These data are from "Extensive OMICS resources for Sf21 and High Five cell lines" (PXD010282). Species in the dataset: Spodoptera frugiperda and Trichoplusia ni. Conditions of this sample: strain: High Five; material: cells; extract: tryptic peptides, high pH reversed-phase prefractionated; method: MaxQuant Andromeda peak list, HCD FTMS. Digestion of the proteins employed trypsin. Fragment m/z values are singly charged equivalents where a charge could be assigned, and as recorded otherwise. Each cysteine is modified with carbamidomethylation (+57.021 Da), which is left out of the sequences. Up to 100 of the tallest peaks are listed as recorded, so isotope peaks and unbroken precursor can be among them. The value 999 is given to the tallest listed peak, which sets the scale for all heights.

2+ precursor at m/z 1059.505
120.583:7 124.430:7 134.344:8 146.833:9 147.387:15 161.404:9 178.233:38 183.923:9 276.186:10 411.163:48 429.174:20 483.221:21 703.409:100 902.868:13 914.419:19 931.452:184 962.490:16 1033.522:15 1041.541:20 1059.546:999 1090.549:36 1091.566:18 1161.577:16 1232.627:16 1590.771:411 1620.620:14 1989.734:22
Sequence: EGGNAVPSSSAAGASGN[+0.9840]AVTGVTR [90%]
PTMs: deamidation on N17; Elemental formula: C84H140N28O36; Calculated mass: 2116.9985 Da; Backbone bonds with an ion: 8 of 23; Source protein: Protein lin-28 homolog isoform X1 (LOC113494927, A0A7E5VM41); Location: 5-28; Species: Trichoplusia ni; Observed mass: 2116.995 Da; Order taken from the database: E1-A5, P7-S10, S15-N17, A18-R24
Fragment ions: 703.409 = y7, 962.490 = y10, 1033.522 = y11, 1090.549 = y12, 1161.577 = y13, 1232.627 = y14, 1590.771 = y18, 429.174 = b5, 411.163 = b5-H2O